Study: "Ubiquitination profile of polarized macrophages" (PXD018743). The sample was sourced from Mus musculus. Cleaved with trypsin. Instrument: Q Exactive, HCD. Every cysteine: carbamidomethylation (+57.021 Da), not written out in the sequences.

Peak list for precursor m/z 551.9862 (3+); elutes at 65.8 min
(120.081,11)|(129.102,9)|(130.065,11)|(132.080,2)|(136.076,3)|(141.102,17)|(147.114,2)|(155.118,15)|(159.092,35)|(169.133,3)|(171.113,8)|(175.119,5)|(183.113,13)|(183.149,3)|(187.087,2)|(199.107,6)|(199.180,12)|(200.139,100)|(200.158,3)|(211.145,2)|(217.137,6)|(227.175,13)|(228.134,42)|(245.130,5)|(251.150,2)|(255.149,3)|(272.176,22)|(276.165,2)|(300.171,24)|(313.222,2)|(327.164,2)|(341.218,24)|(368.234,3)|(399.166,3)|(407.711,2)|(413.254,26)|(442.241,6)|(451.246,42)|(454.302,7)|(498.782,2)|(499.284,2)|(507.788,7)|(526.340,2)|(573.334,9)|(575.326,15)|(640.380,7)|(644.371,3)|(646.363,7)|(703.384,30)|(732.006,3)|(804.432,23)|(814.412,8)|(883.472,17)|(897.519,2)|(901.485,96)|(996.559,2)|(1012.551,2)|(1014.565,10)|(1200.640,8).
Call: NIIIWLPTGAGK[GG]TR
Est. probability: 99%
Modified residues: a diglycine remnant of ubiquitin on K12
Monoisotopic mass: 1652.9362 Da
Explained intensity: 81%
Species: Mus musculus
Observed mass: 1652.937 Da
Peak identities: imm(W) 159.092, internal PT-CO 171.113, y1+ 175.119, internal LP-CO 183.149, internal PT 199.107, internal II-CO 199.180, a2+ 200.139, internal LP 211.145, internal II 227.175, b2+ 228.134, internal IW-CO 272.176, y2+ 276.165, internal IW 300.171, a3+ 313.222, internal PTGA 327.164, b3+ 341.218, internal IIW 413.254, y8-H2O++ 442.241, y8++ 451.246, b4+ 454.302, y9-H2O++ 498.782, y9-H2O++ isotope 499.284, y9++ 507.788, internal IIIW 526.340, y4+ 575.326, b5+ 640.380, y5+ 646.363, y6+ 703.384, y7+ 804.432, y8-H2O+ 883.472, y8+ 901.485, y9-H2O+ 996.559, y9+ 1014.565, y10+ 1200.640